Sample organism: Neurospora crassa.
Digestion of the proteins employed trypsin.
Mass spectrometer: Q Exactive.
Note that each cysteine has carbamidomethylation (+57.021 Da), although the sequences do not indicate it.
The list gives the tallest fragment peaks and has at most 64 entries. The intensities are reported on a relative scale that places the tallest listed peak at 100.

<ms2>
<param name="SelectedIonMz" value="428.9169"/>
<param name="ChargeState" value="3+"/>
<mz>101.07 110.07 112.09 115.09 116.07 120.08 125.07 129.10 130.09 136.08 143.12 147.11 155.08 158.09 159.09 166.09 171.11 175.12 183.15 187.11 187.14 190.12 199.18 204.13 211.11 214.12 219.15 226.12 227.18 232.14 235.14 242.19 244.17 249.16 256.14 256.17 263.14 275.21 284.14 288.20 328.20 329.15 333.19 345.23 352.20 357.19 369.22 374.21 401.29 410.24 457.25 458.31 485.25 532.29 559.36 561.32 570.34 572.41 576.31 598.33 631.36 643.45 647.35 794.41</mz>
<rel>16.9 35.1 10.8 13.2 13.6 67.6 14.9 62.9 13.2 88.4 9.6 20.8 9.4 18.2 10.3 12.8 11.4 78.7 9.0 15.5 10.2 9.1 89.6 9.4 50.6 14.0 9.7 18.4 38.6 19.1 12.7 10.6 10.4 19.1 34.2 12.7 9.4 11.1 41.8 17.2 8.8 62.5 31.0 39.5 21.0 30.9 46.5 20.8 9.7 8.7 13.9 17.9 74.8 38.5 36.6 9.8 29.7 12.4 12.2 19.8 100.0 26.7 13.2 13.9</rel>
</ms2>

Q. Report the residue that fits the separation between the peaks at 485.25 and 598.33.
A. Difference 113.08, in line with leucine or isoleucine (L/I) (residue mass 113.08).

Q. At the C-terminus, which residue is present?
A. Arginine [R].

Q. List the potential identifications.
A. RAEQLQTIIGR
P(correct): 99%

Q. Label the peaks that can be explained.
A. y1 175.12 | y2 232.14 | y3 345.23 | y4 458.31 | y5 559.36 | b3 357.19 | b4 485.25 | b5 598.33 | y1-NH3 158.09 | y3-NH3 328.20 | a4 457.25 | a5 570.34 | imm(Q) 101.07 | imm(R-NH3) 112.09